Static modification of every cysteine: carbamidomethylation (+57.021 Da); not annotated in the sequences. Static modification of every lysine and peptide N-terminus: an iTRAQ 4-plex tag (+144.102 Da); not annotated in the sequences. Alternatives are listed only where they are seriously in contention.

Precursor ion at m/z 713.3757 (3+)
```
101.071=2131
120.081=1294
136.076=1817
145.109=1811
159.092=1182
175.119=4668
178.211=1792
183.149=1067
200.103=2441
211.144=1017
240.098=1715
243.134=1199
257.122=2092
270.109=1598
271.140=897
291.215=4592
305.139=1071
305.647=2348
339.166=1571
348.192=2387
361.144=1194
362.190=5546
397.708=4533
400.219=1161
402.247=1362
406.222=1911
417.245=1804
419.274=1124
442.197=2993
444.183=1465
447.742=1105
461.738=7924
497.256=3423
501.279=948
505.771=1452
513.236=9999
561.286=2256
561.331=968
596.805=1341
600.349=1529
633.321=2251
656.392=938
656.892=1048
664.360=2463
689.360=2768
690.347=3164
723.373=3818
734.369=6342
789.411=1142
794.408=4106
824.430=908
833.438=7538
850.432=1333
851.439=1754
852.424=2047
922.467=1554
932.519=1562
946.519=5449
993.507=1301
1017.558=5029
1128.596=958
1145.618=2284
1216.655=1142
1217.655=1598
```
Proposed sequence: CHAPLAQAQALVTSELER (99%)
Molecular formula: C88[13C]3H152N27[15N]O29S | Calculated monoisotopic mass: 2137.1072 Da | Bond coverage: 15 of 17 | Species: Mus musculus | Measured neutral mass: 2137.105 Da | Order not shown by the fragments: S14-E15, L16-E17
Ion assignments: b3 = 513.24, b7++ = 461.74, y7 = 833.44, y6 = 734.37, b5++ = 362.19, y8 = 946.52, y9 = 1017.56, y1 = 175.12, b6++ = 397.71, b6 = 794.41, b5 = 723.37, b8++ = 497.26, b2 = 442.20, int AQ = 200.10, b4++ = 305.65, y10 = 1145.62, b9++ = 561.29, y5 = 633.32, imm. Q = 101.07, b3++ = 257.12, intact tag = 145.11, y3 = 417.25, y11 13C = 1217.66, b7 = 922.47, b10++ = 596.81, b8 = 993.51, int EL = 243.13, y3-NH3 = 400.22, y11 = 1216.66, b1 = 305.14, int PL-CO = 183.15, int PL = 211.14, y10-NH3 = 1128.60, int AQA = 271.14

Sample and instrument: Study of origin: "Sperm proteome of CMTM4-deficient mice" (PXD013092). The analysed material came from Mus musculus. Experimental condition: material: sperm; itraq mix: Cmtm4 knockout and wild type. Protein digestion was performed with trypsin. Spectra from Q Exactive.